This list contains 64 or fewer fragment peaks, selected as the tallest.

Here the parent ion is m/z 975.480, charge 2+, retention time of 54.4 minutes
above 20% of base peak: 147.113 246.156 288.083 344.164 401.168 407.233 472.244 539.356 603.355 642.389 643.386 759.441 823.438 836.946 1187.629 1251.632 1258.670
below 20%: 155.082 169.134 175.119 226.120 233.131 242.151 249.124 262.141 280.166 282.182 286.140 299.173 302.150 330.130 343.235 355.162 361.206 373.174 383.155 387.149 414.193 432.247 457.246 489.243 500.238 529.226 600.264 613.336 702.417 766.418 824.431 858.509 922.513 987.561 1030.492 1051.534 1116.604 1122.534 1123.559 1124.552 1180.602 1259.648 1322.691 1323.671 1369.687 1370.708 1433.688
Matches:
- VDDGLQAAEEVGYPVM(+15.99)IK	99%
PTMs: oxidation on M16
Elemental formula: C85H136N20O30S
Explained intensity: 55%
Bonds covered: 11 of 17
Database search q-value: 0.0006
From protein: Acetyl-CoA carboxylase 1 (ACACA, Q13085)
Observed mass: 1948.945 Da
Specificity: one end was not made by the enzyme
Order taken from the database: V1-D3, Q6-A7, P14-V15, M16-I17
Peak annotations:
147.113 y1+
286.140 int. DGL
288.083 int. DDG
299.173 int. GLQ
330.130 b3+
343.235 y3-CH4SO+
344.164 int. PVM(+15.99)
387.149 b4+
401.168 int. DDGL
407.233 y3+
457.246 int. PVM(+15.99)I
472.244 a5+
500.238 b5+
539.356 y5-CH4SO+
603.355 y5+
702.417 y6-CH4SO+
759.441 y7-CH4SO+
766.418 y6+
823.438 y7+
858.509 y8-CH4SO+
922.513 y8+
1180.602 y10+
1187.629 y11-CH4SO+
1251.632 y11+
1258.670 y12-CH4SO+
1433.688 y13-NH3+

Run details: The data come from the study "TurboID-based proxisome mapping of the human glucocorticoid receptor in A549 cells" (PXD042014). The sample comes from Homo sapiens. The sample: strain: A549; material: cells; extract: streptavidin pull-down of biotinylated proteins. Proteins were digested with trypsin. Precursors were fragmented using HCD; instrument: Q Exactive HF.